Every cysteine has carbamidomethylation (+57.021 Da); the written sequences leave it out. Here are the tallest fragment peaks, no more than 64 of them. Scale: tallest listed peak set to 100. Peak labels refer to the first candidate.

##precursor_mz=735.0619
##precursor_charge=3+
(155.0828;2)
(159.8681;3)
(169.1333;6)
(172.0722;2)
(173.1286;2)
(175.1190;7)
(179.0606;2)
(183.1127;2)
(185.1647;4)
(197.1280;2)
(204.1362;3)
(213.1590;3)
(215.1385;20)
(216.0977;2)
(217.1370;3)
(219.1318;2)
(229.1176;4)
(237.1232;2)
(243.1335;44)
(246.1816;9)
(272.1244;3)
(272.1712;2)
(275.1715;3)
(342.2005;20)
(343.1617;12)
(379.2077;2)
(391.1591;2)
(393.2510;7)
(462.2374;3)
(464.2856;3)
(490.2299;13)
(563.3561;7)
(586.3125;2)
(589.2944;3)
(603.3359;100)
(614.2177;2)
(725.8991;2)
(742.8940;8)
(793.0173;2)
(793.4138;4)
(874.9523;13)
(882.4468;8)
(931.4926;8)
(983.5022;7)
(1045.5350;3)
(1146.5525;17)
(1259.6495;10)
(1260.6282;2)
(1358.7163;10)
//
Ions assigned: y1 +R (175.1190); y2 +P (272.1712); y5 +PPH (603.3359); y13++ (742.8940); y14++ +T (793.4138); y15++ +Y (874.9523); y16++ +L (931.4926); y18++ +EV (1045.5350); b2 +IE (243.1335); b3 +V (342.2005); y5-NH3 (586.3125); a2 (215.1385); internal VL-CO (185.1647); internal VL (213.1590); internal EV (229.1176)
Peptide: IEVLYTPTAMIRPDPPHPR (0.99)
Molecular formula: C100H159N27O27S | Calculated monoisotopic mass: 2202.1619 Da | Explained intensity: 61% | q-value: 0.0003 | Protein's organism: Homo sapiens | Neutral mass: 2202.164 Da | Residues whose order the peaks leave open: P7-D14, P15-H17

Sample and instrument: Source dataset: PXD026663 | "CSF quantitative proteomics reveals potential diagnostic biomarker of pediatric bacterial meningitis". The sample was sourced from Homo sapiens. Conditions of this sample: material: cerebrospinal fluid. The proteins were cleaved with trypsin. Run on Q Exactive. Fragment m/z values are singly charged equivalents where a charge could be assigned, and as recorded otherwise.